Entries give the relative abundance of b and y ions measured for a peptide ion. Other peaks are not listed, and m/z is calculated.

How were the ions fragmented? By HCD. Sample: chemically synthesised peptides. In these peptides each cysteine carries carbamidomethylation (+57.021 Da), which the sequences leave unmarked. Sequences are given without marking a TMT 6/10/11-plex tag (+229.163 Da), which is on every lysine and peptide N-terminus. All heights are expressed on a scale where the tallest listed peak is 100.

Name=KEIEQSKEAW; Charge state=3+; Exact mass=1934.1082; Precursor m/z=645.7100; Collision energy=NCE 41
m/z;Relative intensity (%);Annotation
205.097;12;y1
276.134;4;y2
294.218;13;b1++
358.739;100;b2++
415.281;23;b3++
479.802;43;b4++
543.832;30;b5++
587.348;16;b6++
716.471;33;b2
762.435;14;y4
829.555;15;b3
830.498;5;b8++
849.467;27;y5
958.597;28;b4
977.525;16;y6
1086.656;18;b5
1106.568;18;y7
1173.688;13;b6
1219.652;11;y8
END

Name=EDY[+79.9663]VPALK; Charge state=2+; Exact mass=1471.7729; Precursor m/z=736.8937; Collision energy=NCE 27
m/z;Relative intensity (%);Annotation
359.213;32;b1
376.276;79;y1
474.240;68;b2
489.360;50;y2
560.397;6;y3
657.450;100;y4
717.269;22;b3
756.518;13;y5
816.338;79;b4
913.391;4;b5
984.428;37;b6
999.548;41;y6
1097.512;30;b7
1114.575;17;y7
END

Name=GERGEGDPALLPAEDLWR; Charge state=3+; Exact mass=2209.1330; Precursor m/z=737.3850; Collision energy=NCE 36
m/z;Relative intensity (%);Annotation
175.119;27;y1
286.671;4;b3++
287.192;3;b1
315.182;1;b4++
361.198;5;y2
379.703;7;b5++
408.214;6;b6++
416.234;5;b2
443.725;2;y7++
465.728;100;b7++
474.282;23;y3
500.267;1;y8++
514.254;13;b8++
549.773;19;b9++
589.309;7;y4
592.327;6;y10++
606.315;7;b10++
662.857;2;b11++
718.352;4;y5
END